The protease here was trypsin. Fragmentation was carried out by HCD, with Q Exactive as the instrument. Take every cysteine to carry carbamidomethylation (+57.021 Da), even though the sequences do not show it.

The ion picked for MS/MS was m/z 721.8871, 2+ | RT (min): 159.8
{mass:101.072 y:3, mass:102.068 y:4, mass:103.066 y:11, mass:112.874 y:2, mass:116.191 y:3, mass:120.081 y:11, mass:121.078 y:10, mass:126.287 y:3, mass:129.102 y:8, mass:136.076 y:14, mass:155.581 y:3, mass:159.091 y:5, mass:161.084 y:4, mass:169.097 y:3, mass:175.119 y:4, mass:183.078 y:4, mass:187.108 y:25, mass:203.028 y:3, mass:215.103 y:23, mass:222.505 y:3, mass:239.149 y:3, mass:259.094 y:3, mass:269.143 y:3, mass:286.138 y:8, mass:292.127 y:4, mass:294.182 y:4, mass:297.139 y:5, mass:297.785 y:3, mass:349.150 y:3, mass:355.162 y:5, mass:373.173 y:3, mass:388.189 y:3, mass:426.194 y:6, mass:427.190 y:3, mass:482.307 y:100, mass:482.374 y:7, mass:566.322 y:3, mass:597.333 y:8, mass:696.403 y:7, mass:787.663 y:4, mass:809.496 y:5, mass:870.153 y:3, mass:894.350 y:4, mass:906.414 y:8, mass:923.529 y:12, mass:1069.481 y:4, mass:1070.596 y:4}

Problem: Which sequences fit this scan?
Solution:
* DVASFNLVDPPLR (secure)

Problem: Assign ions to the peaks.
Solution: 120.081 imm. F, 175.119 y1, 187.108 a2, 215.103 b2, 286.138 b3, 349.150 int(SFN), 355.162 b4-H2O, 373.173 b4, 482.307 y4, 597.333 y5, 696.403 y6, 809.496 y7, 923.529 y8, 1070.596 y9

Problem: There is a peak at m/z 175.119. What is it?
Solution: m/z 175.119 is identified as y1, representing the last residue (R), charge 1+.